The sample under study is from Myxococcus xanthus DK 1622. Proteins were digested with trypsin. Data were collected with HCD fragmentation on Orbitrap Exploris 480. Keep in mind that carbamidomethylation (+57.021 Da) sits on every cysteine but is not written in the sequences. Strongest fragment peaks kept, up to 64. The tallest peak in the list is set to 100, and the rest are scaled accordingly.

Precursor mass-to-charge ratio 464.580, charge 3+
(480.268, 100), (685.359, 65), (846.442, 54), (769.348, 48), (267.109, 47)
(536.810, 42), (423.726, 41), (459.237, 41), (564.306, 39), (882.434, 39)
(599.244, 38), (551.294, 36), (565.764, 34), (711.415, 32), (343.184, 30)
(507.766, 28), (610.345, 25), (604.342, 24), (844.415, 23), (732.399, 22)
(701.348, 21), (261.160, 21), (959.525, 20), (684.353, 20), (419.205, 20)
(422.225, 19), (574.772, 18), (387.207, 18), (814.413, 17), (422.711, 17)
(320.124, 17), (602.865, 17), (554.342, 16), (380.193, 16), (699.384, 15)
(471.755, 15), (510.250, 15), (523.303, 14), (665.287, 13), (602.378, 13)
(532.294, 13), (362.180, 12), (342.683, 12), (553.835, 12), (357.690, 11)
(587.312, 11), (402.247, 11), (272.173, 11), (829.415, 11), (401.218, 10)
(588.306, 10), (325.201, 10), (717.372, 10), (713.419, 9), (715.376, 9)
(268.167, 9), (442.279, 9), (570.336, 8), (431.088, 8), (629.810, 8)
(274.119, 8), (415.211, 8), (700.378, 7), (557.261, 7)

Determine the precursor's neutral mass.
1390.718 Da, found by subtracting 1.00728 from the m/z and multiplying the difference by 3.

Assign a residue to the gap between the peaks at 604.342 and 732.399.
The gap comes to 128.057. The residue that fits is glutamine (Q), residue mass 128.059.

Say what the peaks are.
{"y5": 604.342, "y6": 732.399, "y7": 846.442, "y7++": 423.726, "y8": 959.525, "y8++": 480.268, "y9++": 536.810, "y10++": 610.345, "b3": 320.124, "y5-NH3": 587.312, "y6-NH3": 715.376, "y7-NH3": 829.415, "y7-NH3++": 415.211, "y8-NH3++": 471.755}

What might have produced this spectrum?
GDFIINQSNQKK
Posterior probability: 0.99
Other candidates: none

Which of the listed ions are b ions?
b3.

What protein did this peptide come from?
Elongation factor G 1 (fusA1, Q1D9P5), residues 339 to 350.

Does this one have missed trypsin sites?
Cleavage was missed after K11, for a total of 1.